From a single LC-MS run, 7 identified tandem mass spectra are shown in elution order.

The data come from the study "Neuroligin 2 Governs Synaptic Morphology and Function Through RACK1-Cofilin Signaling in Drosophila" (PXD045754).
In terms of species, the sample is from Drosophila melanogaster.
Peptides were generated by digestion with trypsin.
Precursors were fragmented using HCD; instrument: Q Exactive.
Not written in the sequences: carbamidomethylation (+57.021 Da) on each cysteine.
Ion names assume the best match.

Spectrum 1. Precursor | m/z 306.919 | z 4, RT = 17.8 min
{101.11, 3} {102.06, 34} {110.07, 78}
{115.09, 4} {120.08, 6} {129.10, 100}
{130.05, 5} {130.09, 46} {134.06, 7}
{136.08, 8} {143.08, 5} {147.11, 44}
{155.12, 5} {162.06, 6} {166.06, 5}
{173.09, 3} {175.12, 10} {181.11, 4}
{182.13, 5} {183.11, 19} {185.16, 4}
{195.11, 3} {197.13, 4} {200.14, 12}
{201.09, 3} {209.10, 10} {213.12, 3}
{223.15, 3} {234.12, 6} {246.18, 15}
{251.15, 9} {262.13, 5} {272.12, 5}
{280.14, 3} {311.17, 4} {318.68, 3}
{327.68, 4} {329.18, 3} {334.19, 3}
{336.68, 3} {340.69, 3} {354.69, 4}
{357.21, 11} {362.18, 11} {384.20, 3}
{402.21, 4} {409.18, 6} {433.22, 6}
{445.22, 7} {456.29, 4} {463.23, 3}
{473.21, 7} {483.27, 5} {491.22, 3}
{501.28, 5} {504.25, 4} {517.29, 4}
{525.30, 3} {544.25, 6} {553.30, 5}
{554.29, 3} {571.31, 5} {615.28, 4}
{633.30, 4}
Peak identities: y1 = 147.11 | y2 = 246.18 | y5 = 517.29 | y6++ = 327.68 | b2 = 200.14 | b3 = 329.18 | b5 = 571.31 | b6++ = 354.69 | y1-H2O = 129.10 | y1-NH3 = 130.09 | y3-H2O = 357.21 | y6-H2O++ = 318.68 | b2-H2O = 182.13 | b2-NH3 = 183.11 | b3-H2O = 311.17 | b5-H2O = 553.30 | a1 = 101.11 | internal AA-CO = 115.09 | internal AA = 143.08 | internal AE-CO = 173.09 | internal HA-CO = 181.11 | internal AE = 201.09 | internal HA = 209.10 | internal LH-CO = 223.15 | internal LH = 251.15 | internal AAE = 272.12 | internal HAA = 280.14 | internal HAAE = 409.18 | imm E = 102.06 | imm H = 110.07
Peptide call: KAEELHAAEVK (confidence 99%)

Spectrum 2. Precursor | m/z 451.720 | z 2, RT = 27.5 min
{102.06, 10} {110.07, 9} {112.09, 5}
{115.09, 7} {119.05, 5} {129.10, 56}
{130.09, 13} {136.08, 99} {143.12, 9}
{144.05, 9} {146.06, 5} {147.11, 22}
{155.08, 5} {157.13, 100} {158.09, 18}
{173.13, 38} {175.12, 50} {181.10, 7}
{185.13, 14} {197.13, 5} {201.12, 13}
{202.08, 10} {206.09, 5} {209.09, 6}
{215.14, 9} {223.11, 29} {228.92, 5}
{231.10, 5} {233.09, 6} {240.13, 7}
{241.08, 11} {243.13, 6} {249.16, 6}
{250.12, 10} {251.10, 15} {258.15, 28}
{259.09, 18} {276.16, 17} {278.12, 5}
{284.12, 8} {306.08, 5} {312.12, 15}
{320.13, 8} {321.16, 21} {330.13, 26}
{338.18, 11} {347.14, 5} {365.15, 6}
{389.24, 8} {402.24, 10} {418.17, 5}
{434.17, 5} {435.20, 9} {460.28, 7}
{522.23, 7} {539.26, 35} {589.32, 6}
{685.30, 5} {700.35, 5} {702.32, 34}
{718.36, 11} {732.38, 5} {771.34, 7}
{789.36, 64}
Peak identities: y1 = 175.12 | y2 = 338.18 | y4 = 539.26 | y5 = 702.32 | y6 = 789.36 | b2 = 201.12 | y1-NH3 = 158.09 | y2-NH3 = 321.16 | y3-NH3 = 435.20 | y4-NH3 = 522.23 | y5-NH3 = 685.30 | y6-H2O = 771.34 | a2 = 173.13 | internal SN = 202.08 | internal SY-CO = 223.11 | internal SY-H2O = 233.09 | internal NY-CO = 250.12 | internal SY = 251.10 | internal NY = 278.12 | internal YSN-H2O = 347.14 | internal YSN = 365.15 | imm R-NH3 = 112.09 | imm Y = 136.08
Peptide call: ISYSNYR (confidence 98%)
Looks chimeric with: AIEEAIEK [z=2] - y1 = 147.11 | b2 = 185.13 | y2 = 276.16 | y3 = 389.24 | y4 = 460.28 | y5 = 589.32 | y6 = 718.36

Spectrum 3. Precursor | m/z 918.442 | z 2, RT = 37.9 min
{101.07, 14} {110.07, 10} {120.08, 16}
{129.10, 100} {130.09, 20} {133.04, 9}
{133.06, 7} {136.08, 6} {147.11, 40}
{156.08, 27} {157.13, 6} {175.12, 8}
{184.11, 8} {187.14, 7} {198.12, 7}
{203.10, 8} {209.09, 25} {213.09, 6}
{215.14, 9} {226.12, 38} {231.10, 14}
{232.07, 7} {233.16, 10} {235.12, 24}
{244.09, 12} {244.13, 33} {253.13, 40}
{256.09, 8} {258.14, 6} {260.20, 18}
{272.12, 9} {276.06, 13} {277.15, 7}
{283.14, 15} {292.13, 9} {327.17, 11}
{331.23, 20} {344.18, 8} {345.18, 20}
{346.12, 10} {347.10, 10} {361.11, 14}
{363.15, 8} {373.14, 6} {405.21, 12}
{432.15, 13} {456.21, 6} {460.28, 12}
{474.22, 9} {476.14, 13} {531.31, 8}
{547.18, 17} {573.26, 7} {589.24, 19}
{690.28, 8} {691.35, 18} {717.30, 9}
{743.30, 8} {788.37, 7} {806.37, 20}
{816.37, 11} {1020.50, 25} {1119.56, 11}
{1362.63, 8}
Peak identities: y1 = 147.11 | y2 = 260.20 | y3 = 331.23 | y4 = 460.28 | y5 = 531.31 | y6 = 691.35 | y7 = 806.37 | y9 = 1020.50 | y10 = 1119.56 | b2 = 244.13 | b3 = 345.18 | b4 = 474.22 | b5 = 589.24 | b6 = 717.30 | b7 = 816.37 | y1-H2O = 129.10 | y1-NH3 = 130.09 | b2-H2O = 226.12 | b3-H2O = 327.17 | b4-H2O = 456.21 | a7 = 788.37 | internal AEA = 272.12 | internal TED = 346.12 | internal DCA = 347.10 | internal CAEA = 432.15 | internal DCAE = 476.14 | imm Q = 101.07 | imm C(cam) = 133.04
Peptide call: DKTEDQVTIDCAEAIK (confidence 99%)

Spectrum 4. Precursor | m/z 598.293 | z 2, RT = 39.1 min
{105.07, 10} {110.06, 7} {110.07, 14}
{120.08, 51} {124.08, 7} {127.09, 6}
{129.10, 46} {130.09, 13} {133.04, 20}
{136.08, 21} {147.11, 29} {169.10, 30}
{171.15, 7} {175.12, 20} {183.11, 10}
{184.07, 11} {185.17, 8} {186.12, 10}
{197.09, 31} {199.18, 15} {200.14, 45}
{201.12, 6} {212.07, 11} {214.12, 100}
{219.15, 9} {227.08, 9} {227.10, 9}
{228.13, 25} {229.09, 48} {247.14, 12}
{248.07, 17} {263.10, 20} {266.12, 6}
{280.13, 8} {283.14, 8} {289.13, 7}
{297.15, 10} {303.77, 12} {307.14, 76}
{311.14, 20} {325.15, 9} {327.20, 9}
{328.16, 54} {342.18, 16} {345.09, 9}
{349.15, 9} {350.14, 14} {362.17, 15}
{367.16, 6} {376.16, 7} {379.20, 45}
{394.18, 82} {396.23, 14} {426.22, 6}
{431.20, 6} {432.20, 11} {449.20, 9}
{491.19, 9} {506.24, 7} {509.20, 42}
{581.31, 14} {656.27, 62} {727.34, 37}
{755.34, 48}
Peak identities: y1 = 147.11 | y2 = 307.14 | y3 = 394.18 | y4 = 509.20 | y5 = 656.27 | y6 = 755.34 | b2 = 214.12 | b3 = 328.16 | y1-H2O = 129.10 | y1-NH3 = 130.09 | y2-H2O = 289.13 | y3-H2O = 376.16 | y4-H2O = 491.19 | b2-NH3 = 197.09 | b3-NH3 = 311.14 | a2 = 186.12 | internal NI-CO = 200.14 | internal VF-CO = 219.15 | internal NI = 228.13 | internal NN = 229.09 | internal VF = 247.14 | internal SC = 248.07 | internal FD = 263.10 | internal NIV = 327.20 | internal NNI = 342.18 | internal FDS = 350.14 | internal VFD = 362.17 | imm F = 120.08 | imm C(cam) = 133.04
Peptide call: VNNIVFDSCK (confidence 99%)

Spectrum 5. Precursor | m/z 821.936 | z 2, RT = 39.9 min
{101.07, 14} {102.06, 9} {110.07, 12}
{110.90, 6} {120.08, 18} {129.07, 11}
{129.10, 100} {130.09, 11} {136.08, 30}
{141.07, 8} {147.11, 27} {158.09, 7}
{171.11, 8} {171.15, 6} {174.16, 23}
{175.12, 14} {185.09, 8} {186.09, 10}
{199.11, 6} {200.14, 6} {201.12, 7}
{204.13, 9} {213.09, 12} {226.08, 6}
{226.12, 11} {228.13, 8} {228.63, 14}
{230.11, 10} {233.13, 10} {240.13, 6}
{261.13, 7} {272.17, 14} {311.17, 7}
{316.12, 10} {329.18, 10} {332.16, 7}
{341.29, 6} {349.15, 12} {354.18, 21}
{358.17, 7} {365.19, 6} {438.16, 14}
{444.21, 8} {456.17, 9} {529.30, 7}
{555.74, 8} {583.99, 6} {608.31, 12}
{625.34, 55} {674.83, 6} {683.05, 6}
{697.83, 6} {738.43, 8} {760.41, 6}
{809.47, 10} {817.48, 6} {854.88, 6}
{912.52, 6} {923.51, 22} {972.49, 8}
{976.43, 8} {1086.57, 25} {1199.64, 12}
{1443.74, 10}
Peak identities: y1 = 175.12 | y2 = 272.17 | y5 = 625.34 | y6 = 738.43 | y7 = 809.47 | y8 = 923.51 | y9 = 1086.57 | y12 = 1443.74 | b2 = 200.14 | b3 = 329.18 | b4 = 444.21 | y1-NH3 = 158.09 | y5-NH3 = 608.31 | b3-H2O = 311.17 | internal AED = 316.12 | internal YNA = 349.15 | internal PQQ = 354.18 | imm Q = 101.07 | imm E = 102.06 | imm Y = 136.08
Peptide call: KAEDLYNAIPQQPR (confidence 90%)

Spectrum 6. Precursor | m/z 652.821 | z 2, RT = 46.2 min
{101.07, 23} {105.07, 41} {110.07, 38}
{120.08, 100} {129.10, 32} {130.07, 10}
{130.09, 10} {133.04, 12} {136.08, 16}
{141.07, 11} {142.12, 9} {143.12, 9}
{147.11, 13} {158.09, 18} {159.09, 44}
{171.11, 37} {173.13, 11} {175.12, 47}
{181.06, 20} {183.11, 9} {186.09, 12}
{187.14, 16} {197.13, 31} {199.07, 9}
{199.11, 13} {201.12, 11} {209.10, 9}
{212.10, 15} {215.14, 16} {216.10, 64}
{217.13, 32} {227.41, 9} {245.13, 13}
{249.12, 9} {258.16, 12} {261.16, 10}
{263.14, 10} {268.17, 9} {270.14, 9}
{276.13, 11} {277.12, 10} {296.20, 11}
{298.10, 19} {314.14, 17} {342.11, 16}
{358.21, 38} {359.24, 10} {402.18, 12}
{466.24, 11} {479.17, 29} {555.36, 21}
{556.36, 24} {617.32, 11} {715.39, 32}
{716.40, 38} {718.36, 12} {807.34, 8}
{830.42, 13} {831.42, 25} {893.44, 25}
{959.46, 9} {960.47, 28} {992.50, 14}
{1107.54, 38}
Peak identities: y1 = 175.12 | y3 = 359.24 | y5 = 555.36 | y6 = 715.39 | y7 = 830.42 | y8 = 959.46 | b2 = 199.11 | y1-NH3 = 158.09 | a2 = 171.11 | internal PVA = 268.17 | imm F = 120.08 | imm C(cam) = 133.04
Peptide call: TPFEDCPVALR (confidence 99%)

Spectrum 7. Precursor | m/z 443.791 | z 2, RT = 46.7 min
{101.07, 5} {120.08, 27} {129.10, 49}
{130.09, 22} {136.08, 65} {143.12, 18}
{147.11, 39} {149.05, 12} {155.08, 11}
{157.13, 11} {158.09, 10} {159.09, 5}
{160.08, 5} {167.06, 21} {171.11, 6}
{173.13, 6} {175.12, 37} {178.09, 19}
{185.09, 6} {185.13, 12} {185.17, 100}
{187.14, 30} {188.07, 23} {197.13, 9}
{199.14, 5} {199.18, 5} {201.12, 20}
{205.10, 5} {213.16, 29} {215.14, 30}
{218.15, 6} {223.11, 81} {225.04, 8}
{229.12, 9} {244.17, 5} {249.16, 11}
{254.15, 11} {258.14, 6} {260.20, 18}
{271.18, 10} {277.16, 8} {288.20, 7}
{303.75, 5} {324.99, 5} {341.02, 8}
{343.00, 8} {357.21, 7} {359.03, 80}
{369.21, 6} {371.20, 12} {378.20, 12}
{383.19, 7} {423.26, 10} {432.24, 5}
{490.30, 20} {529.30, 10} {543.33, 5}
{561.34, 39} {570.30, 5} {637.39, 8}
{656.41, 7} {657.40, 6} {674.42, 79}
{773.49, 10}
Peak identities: y1 = 175.12 | y2 = 288.20 | y4 = 490.30 | y5 = 561.34 | y6 = 674.42 | y7 = 773.49 | b2 = 213.16 | y1-NH3 = 158.09 | y2-NH3 = 271.18 | y5-H2O = 543.33 | y6-H2O = 656.41 | y6-NH3 = 657.40 | a2 = 185.17
Peptide call: LVLATTLR (confidence 99%)